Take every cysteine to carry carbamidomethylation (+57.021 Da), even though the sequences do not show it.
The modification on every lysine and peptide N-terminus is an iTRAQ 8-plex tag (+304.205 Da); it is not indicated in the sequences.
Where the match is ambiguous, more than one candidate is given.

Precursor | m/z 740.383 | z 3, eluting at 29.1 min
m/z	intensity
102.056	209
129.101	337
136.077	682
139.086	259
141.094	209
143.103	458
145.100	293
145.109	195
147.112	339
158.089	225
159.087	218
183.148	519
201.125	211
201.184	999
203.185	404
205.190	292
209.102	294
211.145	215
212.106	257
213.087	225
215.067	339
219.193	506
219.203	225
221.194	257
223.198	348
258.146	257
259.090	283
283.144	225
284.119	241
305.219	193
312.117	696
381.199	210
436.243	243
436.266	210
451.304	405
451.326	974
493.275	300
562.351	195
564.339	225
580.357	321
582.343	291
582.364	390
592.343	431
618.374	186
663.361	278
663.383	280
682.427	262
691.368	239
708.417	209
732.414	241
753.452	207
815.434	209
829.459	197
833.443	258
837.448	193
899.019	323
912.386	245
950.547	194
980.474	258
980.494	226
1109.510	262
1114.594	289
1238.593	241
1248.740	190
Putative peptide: MGVASTEEETQAVMK
Posterior probability: 0.99
Modifications: only the fixed ones; Chemical formula: C79[13C]14H159N23[15N]2O32S2; Calculated mass: 2218.1435 Da; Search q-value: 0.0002; Protein match: RCR-type E3 ubiquitin transferase (MYCBP2, A0ABI7WKW8); Protein positions: 1174-1188; Measured neutral mass: 2218.127 Da; Residues the ladder does not order: M1-G2, S5-E7, T10-V13
Matched peaks: imm. E at 102.056, y1 at 451.326, b2 at 493.275, a3 at 564.339, y2 at 582.364, b3 at 592.343, b4 at 663.383, b5-H2O at 732.414, b6-H2O at 833.443, b7 at 980.494, b9 at 1238.593

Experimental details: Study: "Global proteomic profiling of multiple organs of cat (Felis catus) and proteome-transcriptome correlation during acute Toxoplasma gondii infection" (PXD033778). The sample under study is from Felis catus. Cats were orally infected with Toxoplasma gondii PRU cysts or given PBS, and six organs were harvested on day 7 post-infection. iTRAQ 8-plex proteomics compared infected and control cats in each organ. The sample: time: 7 days post-infection. Digested with trypsin. Instrument = TripleTOF 5600.